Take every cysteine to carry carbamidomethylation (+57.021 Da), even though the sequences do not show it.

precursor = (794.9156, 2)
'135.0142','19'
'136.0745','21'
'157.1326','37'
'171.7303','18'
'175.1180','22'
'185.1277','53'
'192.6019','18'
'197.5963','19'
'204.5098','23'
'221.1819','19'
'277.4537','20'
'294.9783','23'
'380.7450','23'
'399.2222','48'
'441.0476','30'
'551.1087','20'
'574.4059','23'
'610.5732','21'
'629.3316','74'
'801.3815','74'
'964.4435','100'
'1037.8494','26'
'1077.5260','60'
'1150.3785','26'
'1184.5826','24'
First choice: ALVDILYGDVNPSGR, probability 0.99
Mods: none
Molecular formula: C70H113N19O23
Theoretical neutral mass: 1587.8257 Da
Precursor mass error: -5.7 ppm
Matched intensity: 58%
Bond coverage: 7 of 14
From protein: beta-glucosidase (Fjoh_1564, A5FJM2)
Taxon: Flavobacterium johnsoniae
Order not fixed by the main ion series: A1-L2, V3-D4, G8-D9, V10-G14
Peak identities: 175.1180 is y1, 629.3316 is y6, 801.3815 is y8, 964.4435 is y9, 1077.5260 is y10, 185.1277 is b2, 399.2222 is b4, 157.1326 is a2, 136.0745 is imm(Y)

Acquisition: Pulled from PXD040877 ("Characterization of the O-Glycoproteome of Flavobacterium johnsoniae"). Sample from Flavobacterium johnsoniae UW101. Experimental condition: strain: UW101; material: soluble fraction; extract: SDS-PAGE gel bands, trypsin digest. Proteolysis was carried out with trypsin. MS used: Orbitrap Fusion Lumos.